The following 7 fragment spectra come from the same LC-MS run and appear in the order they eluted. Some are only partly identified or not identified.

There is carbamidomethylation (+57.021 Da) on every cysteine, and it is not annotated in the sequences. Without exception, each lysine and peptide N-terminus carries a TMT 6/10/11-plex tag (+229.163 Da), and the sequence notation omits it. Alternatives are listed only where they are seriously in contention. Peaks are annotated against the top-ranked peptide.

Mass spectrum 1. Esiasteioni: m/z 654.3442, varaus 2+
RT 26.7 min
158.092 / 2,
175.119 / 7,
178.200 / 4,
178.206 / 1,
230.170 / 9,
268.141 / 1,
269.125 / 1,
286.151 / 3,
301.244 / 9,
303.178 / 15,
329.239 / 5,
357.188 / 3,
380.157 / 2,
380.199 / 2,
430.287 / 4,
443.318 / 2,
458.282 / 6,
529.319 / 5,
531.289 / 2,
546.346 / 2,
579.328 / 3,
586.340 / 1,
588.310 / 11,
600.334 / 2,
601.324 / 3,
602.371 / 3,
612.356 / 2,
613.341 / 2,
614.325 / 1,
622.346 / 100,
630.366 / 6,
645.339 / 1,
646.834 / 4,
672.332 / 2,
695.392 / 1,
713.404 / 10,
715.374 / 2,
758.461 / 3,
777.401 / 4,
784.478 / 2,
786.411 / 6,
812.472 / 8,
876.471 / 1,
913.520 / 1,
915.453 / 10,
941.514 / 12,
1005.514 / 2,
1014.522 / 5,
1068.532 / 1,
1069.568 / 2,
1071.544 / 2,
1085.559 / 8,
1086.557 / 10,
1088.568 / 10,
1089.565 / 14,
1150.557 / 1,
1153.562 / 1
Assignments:
| m/z | ion |
|---|---|
| 175.12 | y_1 +R |
| 303.18 | y_2 +Q |
| 531.29 | y_4 +VE |
| 329.24 | b_1 +V |
| 458.28 | b_2 +E |
| 529.32 | b_3 +A |
| 630.37 | b_4 +T |
| 777.40 | b_5 +M[Oxidation] |
| 876.47 | b_6 +V |
| 1005.51 | b_7 +E |
| 158.09 | y_1-NH3 |
| 286.15 | y_2-NH3 |
| 614.33 | y_5-CH4SO |
| 715.37 | y_6-CH4SO |
| 786.41 | y_7-CH4SO |
| 915.45 | y_8-CH4SO |
| 612.36 | b_4-H2O |
| 713.40 | b_5-CH4SO |
| 812.47 | b_6-CH4SO |
| 941.51 | b_7-CH4SO |
| 1069.57 | b_8-CH4SO |
| 301.24 | a_1 |
| 430.29 | a_2 |
| 602.37 | a_4 |
| 622.35 | precursor-CH4SO^2+ |
| 645.34 | precursor-H2O^2+ |
| 230.17 | tag ion |
Proposed sequence: VEATM[Oxidation]VEQR (prob. 0.99)
Precursor mass error: -1.2 ppm

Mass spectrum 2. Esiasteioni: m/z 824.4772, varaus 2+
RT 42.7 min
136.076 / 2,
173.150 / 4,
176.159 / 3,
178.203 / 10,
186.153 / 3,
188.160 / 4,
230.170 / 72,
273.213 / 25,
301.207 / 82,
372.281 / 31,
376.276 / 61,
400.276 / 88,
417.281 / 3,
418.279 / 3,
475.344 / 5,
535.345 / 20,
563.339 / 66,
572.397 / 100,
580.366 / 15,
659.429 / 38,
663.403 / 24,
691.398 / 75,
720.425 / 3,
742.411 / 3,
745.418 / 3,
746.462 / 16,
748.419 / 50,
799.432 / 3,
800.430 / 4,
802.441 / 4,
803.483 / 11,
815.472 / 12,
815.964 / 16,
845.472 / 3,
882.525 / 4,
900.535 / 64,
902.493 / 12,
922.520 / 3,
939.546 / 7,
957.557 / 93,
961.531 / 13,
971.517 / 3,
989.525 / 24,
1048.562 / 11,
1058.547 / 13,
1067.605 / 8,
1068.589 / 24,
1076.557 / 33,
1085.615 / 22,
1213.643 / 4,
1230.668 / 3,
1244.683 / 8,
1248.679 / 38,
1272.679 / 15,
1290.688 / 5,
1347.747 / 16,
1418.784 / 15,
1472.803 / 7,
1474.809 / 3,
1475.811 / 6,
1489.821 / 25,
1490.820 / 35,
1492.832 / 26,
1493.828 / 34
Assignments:
| m/z | ion |
|---|---|
| 376.28 | y_1 +K |
| 475.34 | y_2 +V |
| 572.40 | y_3 +P |
| 659.43 | y_4 +S |
| 746.46 | y_5 +S |
| 803.48 | y_6 +G |
| 900.54 | y_7 +P |
| 957.56 | y_8 +G |
| 1085.62 | y_9 +Q |
| 1248.68 | y_10 +Y |
| 1347.75 | y_11 +V |
| 301.21 | b_1 +A |
| 400.28 | b_2 +V |
| 563.34 | b_3 +Y |
| 691.40 | b_4 +Q |
| 748.42 | b_5 +G |
| 845.47 | b_6 +P |
| 902.49 | b_7 +G |
| 989.53 | b_8 +S |
| 1076.56 | b_9 +S |
| 1272.68 | b_11 +PV |
| 882.53 | y_7-H2O |
| 939.55 | y_8-H2O |
| 1067.61 | y_9-H2O |
| 1068.59 | y_9-NH3 |
| 1230.67 | y_10-H2O |
| 971.52 | b_8-H2O |
| 1058.55 | b_9-H2O |
| 273.21 | a_1 |
| 372.28 | a_2 |
| 535.35 | a_3 |
| 663.40 | a_4 |
| 720.43 | a_5 |
| 961.53 | a_8 |
| 1048.56 | a_9 |
| 1244.68 | a_11 |
| 815.47 | precursor-H2O^2+ |
| 815.96 | precursor-NH3^2+ |
| 136.08 | immonium Y |
| 230.17 | tag ion |
Proposed sequence: AVYQGPGSSPVK (prob. 0.99)
Precursor mass error: +0.1 ppm

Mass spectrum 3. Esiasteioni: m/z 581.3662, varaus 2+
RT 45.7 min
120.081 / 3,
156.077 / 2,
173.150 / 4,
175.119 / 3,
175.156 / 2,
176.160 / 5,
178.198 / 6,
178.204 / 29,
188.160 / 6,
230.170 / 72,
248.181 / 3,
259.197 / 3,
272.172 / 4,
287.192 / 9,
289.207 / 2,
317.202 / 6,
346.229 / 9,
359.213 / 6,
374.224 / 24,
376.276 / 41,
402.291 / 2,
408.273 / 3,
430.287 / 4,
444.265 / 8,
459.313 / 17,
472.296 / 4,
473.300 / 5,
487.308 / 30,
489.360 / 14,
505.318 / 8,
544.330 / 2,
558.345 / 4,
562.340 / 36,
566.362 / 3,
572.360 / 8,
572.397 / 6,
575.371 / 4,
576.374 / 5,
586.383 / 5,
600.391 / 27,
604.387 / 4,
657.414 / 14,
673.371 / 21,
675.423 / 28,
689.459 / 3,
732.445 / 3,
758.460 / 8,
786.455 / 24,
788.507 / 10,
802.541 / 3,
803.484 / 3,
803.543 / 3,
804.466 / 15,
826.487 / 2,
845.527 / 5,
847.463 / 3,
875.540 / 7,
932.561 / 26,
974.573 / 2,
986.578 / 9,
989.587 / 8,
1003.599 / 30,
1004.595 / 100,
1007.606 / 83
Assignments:
| m/z | ion |
|---|---|
| 376.28 | y_1 +K |
| 505.32 | y_2 +E |
| 562.34 | y_3 +G |
| 675.42 | y_4 +L |
| 788.51 | y_5 +I |
| 875.54 | y_6 +S |
| 287.19 | b_1 +G |
| 374.22 | b_2 +S |
| 487.31 | b_3 +I |
| 600.39 | b_4 +L |
| 657.41 | b_5 +G |
| 786.46 | b_6 +E |
| 544.33 | y_3-H2O |
| 259.20 | a_1 |
| 346.23 | a_2 |
| 459.31 | a_3 |
| 572.40 | a_4 |
| 758.46 | a_6 |
| 572.36 | precursor-H2O^2+ |
| 230.17 | tag ion |
Proposed sequence: GSILGEK (prob. 0.50) or GSLLGEK (prob. 0.50)
These differ only by I and L, which have the same mass.

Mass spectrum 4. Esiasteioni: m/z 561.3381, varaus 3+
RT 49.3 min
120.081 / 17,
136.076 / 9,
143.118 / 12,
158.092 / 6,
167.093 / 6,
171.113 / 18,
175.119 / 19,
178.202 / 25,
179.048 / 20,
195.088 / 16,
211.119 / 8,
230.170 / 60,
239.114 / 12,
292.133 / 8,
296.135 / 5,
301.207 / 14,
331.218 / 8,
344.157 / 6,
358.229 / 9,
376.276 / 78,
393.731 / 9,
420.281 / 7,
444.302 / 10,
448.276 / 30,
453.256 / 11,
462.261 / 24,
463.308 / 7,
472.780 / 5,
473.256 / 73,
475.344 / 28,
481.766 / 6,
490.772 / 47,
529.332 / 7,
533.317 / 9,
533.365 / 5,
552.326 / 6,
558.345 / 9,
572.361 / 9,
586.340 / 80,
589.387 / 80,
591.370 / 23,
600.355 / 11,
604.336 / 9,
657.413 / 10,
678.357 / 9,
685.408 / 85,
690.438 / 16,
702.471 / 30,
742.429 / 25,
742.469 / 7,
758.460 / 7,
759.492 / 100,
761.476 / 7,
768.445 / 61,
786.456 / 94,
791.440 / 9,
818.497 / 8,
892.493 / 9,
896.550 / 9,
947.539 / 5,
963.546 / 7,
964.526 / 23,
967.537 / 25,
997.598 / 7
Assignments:
| m/z | ion |
|---|---|
| 376.28 | y_1 +K |
| 475.34 | y_2 +V |
| 589.39 | y_3 +N |
| 702.47 | y_4 +I |
| 759.49 | y_5 +G |
| 896.55 | y_6 +H |
| 997.60 | y_7 +T |
| 358.23 | b_1 +Q |
| 473.26 | b_2 +D |
| 586.34 | b_3 +L |
| 685.41 | b_4 +V |
| 786.46 | b_5 +T |
| 462.26 | b_6^2+ +H |
| 490.77 | b_7^2+ +G |
| 604.34 | b_9^2+ +IN |
| 572.36 | y_3-NH3 |
| 742.47 | y_5-NH3 |
| 768.45 | b_5-H2O |
| 453.26 | b_6-H2O^2+ |
| 481.77 | b_7-H2O^2+ |
| 558.35 | a_3 |
| 657.41 | a_4 |
| 758.46 | a_5 |
| 143.12 | internal-GI-CO |
| 167.09 | internal-HG-CO |
| 171.11 | internal-GI |
| 195.09 | internal-HG |
| 211.12 | internal-TH-CO |
| 239.11 | internal-TH |
| 296.14 | internal-THG |
| 230.17 | tag ion |
Proposed sequence: QDLVTHGINVK (prob. 0.99)
Precursor mass error: -0.2 ppm

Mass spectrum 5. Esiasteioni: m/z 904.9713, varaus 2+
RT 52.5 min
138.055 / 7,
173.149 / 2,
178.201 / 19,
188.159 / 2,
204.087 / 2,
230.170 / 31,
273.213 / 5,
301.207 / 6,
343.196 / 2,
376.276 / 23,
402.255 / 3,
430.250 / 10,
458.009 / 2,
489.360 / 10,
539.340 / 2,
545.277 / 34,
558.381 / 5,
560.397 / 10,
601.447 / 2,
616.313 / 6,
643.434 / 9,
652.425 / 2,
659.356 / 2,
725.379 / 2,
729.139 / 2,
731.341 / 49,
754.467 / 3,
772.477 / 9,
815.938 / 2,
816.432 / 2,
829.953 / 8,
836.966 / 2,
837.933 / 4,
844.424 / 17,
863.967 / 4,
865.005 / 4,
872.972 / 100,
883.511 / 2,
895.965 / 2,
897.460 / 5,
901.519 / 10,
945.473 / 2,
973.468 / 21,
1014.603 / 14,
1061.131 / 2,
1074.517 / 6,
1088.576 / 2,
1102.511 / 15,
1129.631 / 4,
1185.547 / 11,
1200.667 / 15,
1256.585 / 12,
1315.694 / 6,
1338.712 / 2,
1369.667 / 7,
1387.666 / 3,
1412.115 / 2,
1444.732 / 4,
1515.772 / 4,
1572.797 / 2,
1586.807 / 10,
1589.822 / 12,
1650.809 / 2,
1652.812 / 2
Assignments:
| m/z | ion |
|---|---|
| 376.28 | y_1 +K |
| 489.36 | y_2 +L |
| 560.40 | y_3 +A |
| 301.21 | b_1 +A |
| 430.25 | b_2 +E |
| 545.28 | b_3 +D |
| 616.31 | b_4 +A |
| 731.34 | b_5 +D |
| 844.42 | b_6 +I |
| 973.47 | b_7 +E |
| 1102.51 | b_8 +E |
| 643.43 | y_4-CH4SO |
| 772.48 | y_5-CH4SO |
| 901.52 | y_6-CH4SO |
| 1014.60 | y_7-CH4SO |
| 1129.63 | y_8-CH4SO |
| 1200.67 | y_9-CH4SO |
| 1315.69 | y_10-CH4SO |
| 1444.73 | y_11-CH4SO |
| 1185.55 | b_9-CH4SO |
| 1256.59 | b_10-CH4SO |
| 1369.67 | b_11-CH4SO |
| 273.21 | a_1 |
| 402.26 | a_2 |
| 816.43 | a_6 |
| 945.47 | a_7 |
| 1074.52 | a_8 |
| 872.97 | precursor-CH4SO^2+ |
| 895.97 | precursor-H2O^2+ |
| 230.17 | tag ion |
Proposed sequence: AEDADIEEM[Oxidation]ALK (prob. 0.99)
Precursor mass error: +0.1 ppm

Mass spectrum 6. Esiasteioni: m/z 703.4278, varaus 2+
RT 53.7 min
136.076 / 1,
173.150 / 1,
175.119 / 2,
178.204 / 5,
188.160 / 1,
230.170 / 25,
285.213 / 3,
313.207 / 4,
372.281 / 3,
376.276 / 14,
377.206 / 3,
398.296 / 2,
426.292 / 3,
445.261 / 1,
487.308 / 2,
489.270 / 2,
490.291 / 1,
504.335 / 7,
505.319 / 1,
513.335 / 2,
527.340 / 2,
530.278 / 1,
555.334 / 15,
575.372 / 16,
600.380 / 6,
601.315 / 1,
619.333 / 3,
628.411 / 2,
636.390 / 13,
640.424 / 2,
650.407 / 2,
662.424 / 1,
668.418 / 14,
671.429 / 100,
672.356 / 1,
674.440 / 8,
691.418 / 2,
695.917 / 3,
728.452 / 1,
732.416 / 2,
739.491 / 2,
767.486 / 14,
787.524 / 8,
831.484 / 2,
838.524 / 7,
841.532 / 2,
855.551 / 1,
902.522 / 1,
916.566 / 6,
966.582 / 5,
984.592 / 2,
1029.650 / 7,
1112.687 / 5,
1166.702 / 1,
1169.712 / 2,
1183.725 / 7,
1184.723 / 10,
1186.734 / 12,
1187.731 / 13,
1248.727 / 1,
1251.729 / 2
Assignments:
| m/z | ion |
|---|---|
| 376.28 | y_1 +K |
| 504.34 | y_2 +Q |
| 575.37 | y_3 +A |
| 674.44 | y_4 +V |
| 787.52 | y_5 +L |
| 916.57 | y_6 +E |
| 1029.65 | y_7 +L |
| 377.21 | b_1 +M[Oxidation] |
| 490.29 | b_2 +L |
| 619.33 | b_3 +E |
| 732.42 | b_4 +L |
| 831.48 | b_5 +V |
| 902.52 | b_6 +A |
| 487.31 | y_2-NH3 |
| 426.29 | b_2-CH4SO |
| 555.33 | b_3-CH4SO |
| 668.42 | b_4-CH4SO |
| 767.49 | b_5-CH4SO |
| 838.52 | b_6-CH4SO |
| 966.58 | b_7-CH4SO |
| 671.43 | precursor-CH4SO^2+ |
| 230.17 | tag ion |
Proposed sequence: M[Oxidation]LELVAQK (prob. 0.99)
Precursor mass error: -0.4 ppm

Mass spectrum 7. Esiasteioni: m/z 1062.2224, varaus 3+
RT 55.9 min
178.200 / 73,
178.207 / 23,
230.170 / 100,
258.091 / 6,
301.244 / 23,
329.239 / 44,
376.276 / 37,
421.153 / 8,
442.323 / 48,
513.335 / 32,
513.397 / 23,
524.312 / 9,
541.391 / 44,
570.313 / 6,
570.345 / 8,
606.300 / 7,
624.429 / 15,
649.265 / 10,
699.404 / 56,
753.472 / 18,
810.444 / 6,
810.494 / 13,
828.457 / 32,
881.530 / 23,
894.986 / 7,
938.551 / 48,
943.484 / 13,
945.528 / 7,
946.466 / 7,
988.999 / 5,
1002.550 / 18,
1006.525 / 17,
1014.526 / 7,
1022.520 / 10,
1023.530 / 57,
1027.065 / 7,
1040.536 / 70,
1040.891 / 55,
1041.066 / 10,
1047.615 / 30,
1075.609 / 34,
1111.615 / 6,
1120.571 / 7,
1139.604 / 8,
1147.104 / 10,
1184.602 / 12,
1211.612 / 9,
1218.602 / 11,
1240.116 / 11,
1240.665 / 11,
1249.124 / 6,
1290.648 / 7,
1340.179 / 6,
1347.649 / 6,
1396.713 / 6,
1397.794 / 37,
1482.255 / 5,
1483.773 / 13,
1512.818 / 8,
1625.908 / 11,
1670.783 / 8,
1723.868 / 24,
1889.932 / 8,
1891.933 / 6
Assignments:
| m/z | ion |
|---|---|
| 376.28 | y_1 +K |
| 513.34 | y_2 +H |
| 828.46 | y_4 +EW |
| 943.48 | y_5 +D |
| 1040.54 | y_6 +P |
| 1397.79 | y_7 +K |
| 1512.82 | y_8 +D |
| 1625.91 | y_9 +L |
| 894.99 | y_10^2+ +Y |
| 1023.53 | y_12^2+ +PC |
| 1120.57 | y_14^2+ +GH |
| 1184.60 | y_16^2+ +GA |
| 1249.12 | y_17^2+ +E |
| 329.24 | b_1 +V |
| 442.32 | b_2 +L |
| 541.39 | b_3 +V |
| 945.53 | b_7 |
| 1002.55 | b_8 +G |
| 1139.60 | b_9 +H |
| 570.31 | b_9^2+ |
| 810.44 | y_4-H2O |
| 1022.52 | y_6-H2O |
| 1014.53 | y_12-H2O^2+ |
| 1240.12 | y_17-H2O^2+ |
| 624.43 | b_4-CH4SO |
| 753.47 | b_5-CH4SO |
| 810.49 | b_6-CH4SO |
| 881.53 | b_7-CH4SO |
| 938.55 | b_8-CH4SO |
| 1075.61 | b_9-CH4SO |
| 1723.87 | b_14-CH4SO |
| 301.24 | a_1 |
| 513.40 | a_3 |
| 1111.62 | a_9 |
| 1040.89 | precursor-CH4SO^3+ |
| 258.09 | internal-PC |
| 421.15 | internal-PCY |
| 570.35 | internal-DKP |
| 649.27 | internal-PCYLD |
| 1006.53 | internal-PCYLDK |
| 230.17 | tag ion |
Proposed sequence: VLVM[Oxidation]EGAGHPCYLDKPDEWHK (prob. 0.99)
Precursor mass error: -0.0 ppm

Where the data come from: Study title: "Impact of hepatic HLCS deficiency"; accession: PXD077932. The sample material stems from Mus musculus. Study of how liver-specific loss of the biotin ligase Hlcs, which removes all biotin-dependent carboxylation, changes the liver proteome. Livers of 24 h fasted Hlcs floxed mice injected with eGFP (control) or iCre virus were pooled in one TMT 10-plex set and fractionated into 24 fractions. The peptides result from digestion with trypsin. Spectra were recorded on Orbitrap Fusion Lumos using HCD fragmentation.